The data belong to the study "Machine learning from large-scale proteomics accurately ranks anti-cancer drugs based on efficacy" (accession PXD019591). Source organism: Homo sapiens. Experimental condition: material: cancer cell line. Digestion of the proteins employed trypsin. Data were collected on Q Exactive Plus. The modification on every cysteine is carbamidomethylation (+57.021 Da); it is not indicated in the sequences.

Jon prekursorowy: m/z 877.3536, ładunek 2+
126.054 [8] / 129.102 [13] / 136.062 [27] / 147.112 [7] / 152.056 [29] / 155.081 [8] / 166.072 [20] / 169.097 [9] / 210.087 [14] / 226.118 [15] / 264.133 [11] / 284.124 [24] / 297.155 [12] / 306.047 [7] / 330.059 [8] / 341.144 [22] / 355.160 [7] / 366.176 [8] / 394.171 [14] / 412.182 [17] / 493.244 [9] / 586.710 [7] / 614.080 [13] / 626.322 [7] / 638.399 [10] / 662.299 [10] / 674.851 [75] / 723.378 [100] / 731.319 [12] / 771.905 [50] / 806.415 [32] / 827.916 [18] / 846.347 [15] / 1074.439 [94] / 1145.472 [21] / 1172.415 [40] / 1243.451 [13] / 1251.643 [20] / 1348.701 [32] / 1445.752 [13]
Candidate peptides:
1. VAGPADAPMDS[Phospho]GAEEEK (highly likely)
Modifications: phosphorylation on S11; Chemical formula: C68H109N18O32PS; Matched intensity: 37%; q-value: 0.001; Protein match: Histone-lysine N-methyltransferase, H3 lysine-79 specific (DOT1L, Q8TEK3); Location: 364-380; Neutral mass: 1752.693 Da; Stretches of unproven order: V1-D6, P8-S11, G12-E16
Identified fragments: {"129.102": "y1-H2O", "147.112": "y1", "226.118": "internal-AGP", "284.124": "internal-PAD", "297.155": "internal-AGPA", "341.144": "internal-GPAD", "355.160": "internal-PADA", "493.244": "b6-H2O", "586.710": "y10++", "662.299": "y6", "731.319": "y7-H3PO4", "846.347": "y8-H3PO4", "1074.439": "y10-H3PO4", "1145.472": "y11-H3PO4", "1172.415": "y10", "1243.451": "y11"}